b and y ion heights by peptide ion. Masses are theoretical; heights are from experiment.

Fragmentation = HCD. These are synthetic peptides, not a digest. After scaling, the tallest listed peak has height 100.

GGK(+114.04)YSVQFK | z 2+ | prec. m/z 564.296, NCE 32
115.050 [5] [b2]
147.113 [17] [y1]
294.181 [35] [y2]
357.188 [55] [b3]
422.240 [17] [y3]
507.274 [46] [y7++]
520.251 [12] [b4]
521.308 [14] [y4]
535.785 [18] [y8++]
607.283 [5] [b5]
608.340 [59] [y5]
706.352 [5] [b6]
771.404 [100] [y6]
834.410 [3] [b7]
981.479 [1] [b8]
1013.541 [5] [y7]

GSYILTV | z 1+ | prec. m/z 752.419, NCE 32
219.134 [18] [y2]
308.124 [100] [b3]
332.218 [5] [y3]
421.208 [63] [b4]
534.292 [6] [b5]
635.340 [3] [b6]

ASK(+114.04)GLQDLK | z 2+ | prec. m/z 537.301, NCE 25
147.113 [27] [y1]
159.076 [7] [b2]
260.197 [54] [y2]
375.224 [17] [y3]
401.214 [30] [b3]
458.267 [57] [y7++]
501.783 [51] [y8++]
503.282 [19] [y4]
571.320 [7] [b5]
616.366 [10] [y5]
673.388 [100] [y6]
699.378 [6] [b6]
814.405 [34] [b7]
915.526 [18] [y7]
927.489 [19] [b8]

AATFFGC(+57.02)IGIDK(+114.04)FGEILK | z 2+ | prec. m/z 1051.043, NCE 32
143.081 [7] [b2]
147.113 [13] [y1]
244.129 [35] [b3]
260.197 [12] [y2]
373.281 [11] [y3]
391.198 [12] [b4]
502.324 [7] [y4]
559.345 [26] [y5]
706.413 [30] [y6]
948.551 [36] [y7]
1063.578 [37] [y8]
1176.662 [18] [y9]
1233.684 [100] [y10]
1346.768 [22] [y11]
1506.798 [13] [y12]
1563.820 [41] [y13]
1710.888 [13] [y14]

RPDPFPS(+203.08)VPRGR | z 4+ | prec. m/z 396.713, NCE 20
254.161 [5] [b2]
324.514 [2] [y7+++]
369.188 [18] [b3]
437.741 [2] [y6++]
466.241 [42] [b4]
485.294 [1] [y4]
486.267 [100] [y7++]
559.801 [1] [y8++]
613.309 [4] [b5]

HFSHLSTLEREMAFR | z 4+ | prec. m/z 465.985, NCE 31
175.119 [13] [y1]
255.116 [21] [b4++]
285.135 [13] [b2]
311.658 [5] [b5++]
322.187 [1] [y2]
355.174 [8] [b6++]
372.167 [7] [b3]
393.224 [7] [y3]
405.208 [6] [y6++]
462.240 [5] [b8++]
469.729 [3] [y7++]
497.258 [7] [y12+++]
509.226 [33] [b4]
524.265 [4] [y4]
526.271 [17] [y8++]
575.291 [4] [y14+++]
576.795 [30] [y9++]
620.311 [100] [y10++]
653.308 [4] [y5]
676.853 [30] [y11++]
745.383 [4] [y12++]

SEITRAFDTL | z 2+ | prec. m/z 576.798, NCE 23
132.102 [24] [y1]
217.082 [100] [b2]
233.150 [46] [y2]
330.166 [23] [b3]
348.177 [12] [y3]
403.214 [5] [b7++]
431.214 [5] [b4]
460.727 [12] [b8++]
468.761 [15] [y8++]
495.245 [5] [y4]
511.251 [50] [b9++]
566.282 [4] [y5]
587.315 [16] [b5]
658.352 [17] [b6]
722.383 [13] [y6]
805.420 [64] [b7]
823.431 [57] [y7]
920.447 [65] [b8]
936.515 [82] [y8]
1021.495 [48] [b9]

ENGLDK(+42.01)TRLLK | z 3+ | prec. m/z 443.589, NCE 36
147.113 [97] [y1]
187.144 [10] [y3++]
244.093 [5] [b2]
260.197 [29] [y2]
265.195 [3] [y4++]
315.719 [11] [y5++]
373.281 [4] [y3]
400.771 [50] [y6++]
458.285 [100] [y7++]
514.827 [14] [y8++]
529.382 [17] [y4]
630.430 [87] [y5]
800.535 [29] [y6]
915.562 [72] [y7]

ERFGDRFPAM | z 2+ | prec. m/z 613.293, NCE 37
150.058 [23] [y1]
221.095 [11] [y2]
286.151 [29] [b2]
318.148 [59] [y3]
381.188 [91] [b6++]
454.722 [7] [b7++]
465.217 [10] [y4]
503.249 [7] [b8++]
538.767 [26] [b9++]
548.771 [88] [y9++]
605.268 [77] [b5]
621.318 [55] [y5]
736.345 [8] [y6]
761.369 [6] [b6]
793.366 [49] [y7]
940.435 [100] [y8]

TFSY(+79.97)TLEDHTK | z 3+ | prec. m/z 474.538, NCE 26
147.113 [8] [y1]
248.160 [7] [y2]
249.123 [11] [b2]
315.148 [2] [y5++]
371.690 [1] [y6++]
385.219 [6] [y3]
422.214 [1] [y7++]
500.246 [13] [y4]
543.729 [7] [y8++]
587.245 [100] [y9++]
629.289 [26] [y5]
660.779 [26] [y10++]
742.373 [11] [y6]
843.421 [20] [y7]
1086.450 [2] [y8]

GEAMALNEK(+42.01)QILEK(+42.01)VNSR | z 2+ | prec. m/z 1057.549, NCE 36
175.119 [29] [y1]
187.071 [47] [b2]
258.108 [85] [b3]
262.151 [6] [y2]
376.194 [47] [y3]
460.186 [9] [b5]
475.262 [38] [y4]
645.368 [69] [y5]
774.410 [58] [y6]
887.495 [100] [y7]
1000.579 [68] [y8]
1128.637 [63] [y9]
1298.743 [63] [y10]
1427.785 [39] [y11]
1541.828 [71] [y12]
1654.912 [23] [y13]
1725.949 [8] [y14]

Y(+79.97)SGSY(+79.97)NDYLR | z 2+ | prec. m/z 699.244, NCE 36
175.119 [100] [y1]
288.203 [38] [y2]
331.069 [61] [b2]
451.266 [46] [y3]
505.703 [7] [y7++]
566.293 [9] [y4]
680.336 [50] [y5]
923.366 [43] [y6]
1010.398 [27] [y7]
1067.419 [41] [y8]